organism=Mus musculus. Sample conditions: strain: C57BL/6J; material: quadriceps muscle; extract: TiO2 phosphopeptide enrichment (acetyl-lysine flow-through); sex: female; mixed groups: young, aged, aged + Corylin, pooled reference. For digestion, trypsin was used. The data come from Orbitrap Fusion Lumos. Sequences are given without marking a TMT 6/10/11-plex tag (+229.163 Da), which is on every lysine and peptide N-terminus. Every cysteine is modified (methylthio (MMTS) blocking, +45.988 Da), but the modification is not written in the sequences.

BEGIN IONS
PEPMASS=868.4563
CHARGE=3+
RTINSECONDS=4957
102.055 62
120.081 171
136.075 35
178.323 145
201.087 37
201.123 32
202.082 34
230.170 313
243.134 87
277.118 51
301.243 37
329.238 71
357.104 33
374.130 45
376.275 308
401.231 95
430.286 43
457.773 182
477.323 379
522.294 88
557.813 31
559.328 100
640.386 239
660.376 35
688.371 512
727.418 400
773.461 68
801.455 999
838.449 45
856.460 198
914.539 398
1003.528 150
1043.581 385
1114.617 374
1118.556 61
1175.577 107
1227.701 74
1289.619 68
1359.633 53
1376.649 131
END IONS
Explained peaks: imm E at 102.055; imm F at 120.081; imm Y at 136.075; int EA at 201.087; int IS at 201.123; int SN at 202.082; intact tag at 230.170; int Q(deam)L at 243.134; int FE at 277.118; a1 at 301.243; b1 at 329.238; int SNGD at 374.130; y1 at 376.275; b2 at 430.286; y2 at 477.323; b3 at 559.328; y3 at 640.386; a4 at 660.376; b4 at 688.371; y4 at 727.418; a5 at 773.461; b5 at 801.455; y5-H2O at 838.449; y5 at 856.460; b6 at 914.539; y6 at 1003.528; b7 at 1043.581; b8 at 1114.617; y7 at 1118.556; y8 at 1175.577; b9 at 1227.701; y9 at 1289.619; y10-NH3 at 1359.633; y10 at 1376.649
First choice: VTEQ(deam)LIEAISNGDFESYTK
ID confidence: firm, 99%
Modifications: deamidation on Q4; Molecular formula: C110[13C]8H185N23[15N]2O40; Theoretical neutral mass: 2602.3420 Da; Share of listed intensity explained: 91%; Source protein: Calcium/calmodulin-dependent protein kinase type II subunit alpha (Camk2a, P11798); Location: 353-371